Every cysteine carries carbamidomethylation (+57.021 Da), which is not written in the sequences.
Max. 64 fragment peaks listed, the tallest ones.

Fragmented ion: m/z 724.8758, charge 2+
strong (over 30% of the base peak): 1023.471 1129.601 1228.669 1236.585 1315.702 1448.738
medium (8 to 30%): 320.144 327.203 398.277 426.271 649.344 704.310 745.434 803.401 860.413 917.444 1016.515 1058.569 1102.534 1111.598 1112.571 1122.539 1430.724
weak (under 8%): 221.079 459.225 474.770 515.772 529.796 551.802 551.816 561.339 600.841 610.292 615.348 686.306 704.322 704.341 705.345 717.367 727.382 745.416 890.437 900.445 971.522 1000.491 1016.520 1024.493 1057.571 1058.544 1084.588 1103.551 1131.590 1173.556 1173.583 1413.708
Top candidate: IVNVYRPESAVSD, probability 0.99
Modifications: none
Formula: C63H101N17O22
Calculated monoisotopic mass: 1447.7307 Da
Precursor mass error: +4.4 ppm
Protein match: Virion protein (A0A6M4B745)
Residues: 43-55
Measured neutral mass: 1447.737 Da
Interpreted peaks: 221.079 -> y2 +SD, 320.144 -> y3 +V, 704.310 -> y7, 860.413 -> y8 +R, 1023.471 -> y9 +Y, 1122.539 -> y10 +V, 1236.585 -> y11 +N, 327.203 -> b3 +IVN, 426.271 -> b4 +V, 745.434 -> b6 +YR, 971.522 -> b8 +PE, 1058.569 -> b9 +S, 1129.601 -> b10 +A, 1228.669 -> b11 +V, 1315.702 -> b12 +S, 686.306 -> y7-H2O, 1111.598 -> b10-H2O, 1112.571 -> b10-NH3, 649.344 -> b12-H2O++, 398.277 -> a4, 1448.738 -> precursor

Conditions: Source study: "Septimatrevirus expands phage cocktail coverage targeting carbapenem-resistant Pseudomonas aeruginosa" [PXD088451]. Protein digestion was performed with trypsin. The instrument used was timsTOF HT.